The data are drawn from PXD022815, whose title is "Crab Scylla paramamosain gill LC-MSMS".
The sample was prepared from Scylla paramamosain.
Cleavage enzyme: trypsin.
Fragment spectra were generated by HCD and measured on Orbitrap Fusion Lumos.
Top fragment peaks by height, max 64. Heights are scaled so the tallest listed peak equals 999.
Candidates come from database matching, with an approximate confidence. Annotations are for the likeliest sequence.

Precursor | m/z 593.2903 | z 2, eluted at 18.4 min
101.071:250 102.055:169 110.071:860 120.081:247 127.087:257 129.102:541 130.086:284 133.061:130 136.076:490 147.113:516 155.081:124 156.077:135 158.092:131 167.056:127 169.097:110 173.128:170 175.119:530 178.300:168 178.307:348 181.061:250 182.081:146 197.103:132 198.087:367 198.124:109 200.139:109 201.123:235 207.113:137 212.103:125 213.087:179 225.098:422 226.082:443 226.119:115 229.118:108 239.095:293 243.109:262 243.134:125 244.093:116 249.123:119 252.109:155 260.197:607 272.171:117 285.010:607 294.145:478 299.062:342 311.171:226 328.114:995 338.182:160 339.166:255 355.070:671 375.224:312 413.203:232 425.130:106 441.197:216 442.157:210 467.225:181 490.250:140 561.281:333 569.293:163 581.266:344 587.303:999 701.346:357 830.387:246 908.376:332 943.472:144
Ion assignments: y1 = 147.113; y2 = 260.197; y3 = 375.224; y4 = 490.250; y5 = 587.303; y6 = 701.346; y7 = 830.387; y8 = 943.472; b2 = 243.109; y1-H2O = 129.102; y1-NH3 = 130.086; y5-H2O = 569.293; b2-H2O = 225.098; b2-NH3 = 226.082; b3-H2O = 338.182; b3-NH3 = 339.166; b4-H2O = 467.225; b5-H2O = 581.266; b8-H2O = 908.376; a1 = 101.071; int(PDD) = 328.114; int(PDDL) = 441.197; int(NPDD) = 442.157; E immonium = 102.055
Putative peptide: QNLENPDDLK, very strong
Molecular formula: C49H80N14O20 | Theoretical neutral mass: 1184.5673 Da | Error: -1.1 ppm | Matched intensity: 47% | Bond coverage: 8 of 9 | Observed mass: 1184.566 Da | Cleavage: one end was not made by the enzyme | Residues the ladder does not order: Q1-N2